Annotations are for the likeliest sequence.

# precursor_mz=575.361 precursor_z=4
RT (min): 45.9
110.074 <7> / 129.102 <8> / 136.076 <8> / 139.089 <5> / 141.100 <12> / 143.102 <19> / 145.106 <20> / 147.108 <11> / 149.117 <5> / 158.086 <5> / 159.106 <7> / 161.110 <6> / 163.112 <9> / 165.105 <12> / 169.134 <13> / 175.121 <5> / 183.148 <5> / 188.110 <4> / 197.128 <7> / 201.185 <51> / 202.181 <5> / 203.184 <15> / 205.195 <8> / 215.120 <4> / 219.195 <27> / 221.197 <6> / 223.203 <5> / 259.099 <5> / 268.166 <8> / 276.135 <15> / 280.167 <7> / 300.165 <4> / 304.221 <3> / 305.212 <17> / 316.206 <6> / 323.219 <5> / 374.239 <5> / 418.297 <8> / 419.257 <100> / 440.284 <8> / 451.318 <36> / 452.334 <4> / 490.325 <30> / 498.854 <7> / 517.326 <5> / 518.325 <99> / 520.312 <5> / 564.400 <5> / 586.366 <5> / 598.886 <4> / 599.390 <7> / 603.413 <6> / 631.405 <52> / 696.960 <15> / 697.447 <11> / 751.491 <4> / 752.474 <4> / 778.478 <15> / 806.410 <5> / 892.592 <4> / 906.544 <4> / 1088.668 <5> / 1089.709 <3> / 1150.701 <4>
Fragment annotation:
y1 +K[iTRAQ8plex] 451.318
y3(2+) +LK[iTRAQ8plex] 498.854
y5(2+) +AE 598.886
y7(2+) +PV 696.960
b1 +[iTRAQ8plex]-N 419.257
b2 +V 518.325
b3 +I 631.405
b4 +F 778.478
b5 +Q 906.544
y8-NH3(2+) 752.474
a2 490.325
a3 603.413
internal PV-CO 169.134
internal PV 197.128
internal PVA 268.166
internal FQ 276.135
intact tag 305.212
Assignment: [iTRAQ8plex]-NVIFQPVAELK[iTRAQ8plex]K[iTRAQ8plex]
Est. probability: 98%
Lower-ranked matches: n/a
Share of listed intensity explained: 53%
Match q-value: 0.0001
From protein: ATP-dependent 6-phosphofructokinase, platelet type (PFKP, Q01813)
Position in protein: 726-737
Stretches of unproven order: P6-V7, A8-E9, L10-K11

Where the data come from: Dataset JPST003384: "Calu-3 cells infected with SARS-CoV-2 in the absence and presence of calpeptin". The analysed material came from Homo sapiens. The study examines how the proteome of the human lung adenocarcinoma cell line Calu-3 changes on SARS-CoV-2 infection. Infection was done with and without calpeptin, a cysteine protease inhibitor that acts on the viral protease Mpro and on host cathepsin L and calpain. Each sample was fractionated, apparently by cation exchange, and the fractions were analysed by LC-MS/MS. Sample details: strain: Calu-3; material: cells. Digestion enzyme: trypsin. The mass spectrometer used for acquisition was TripleTOF 5600.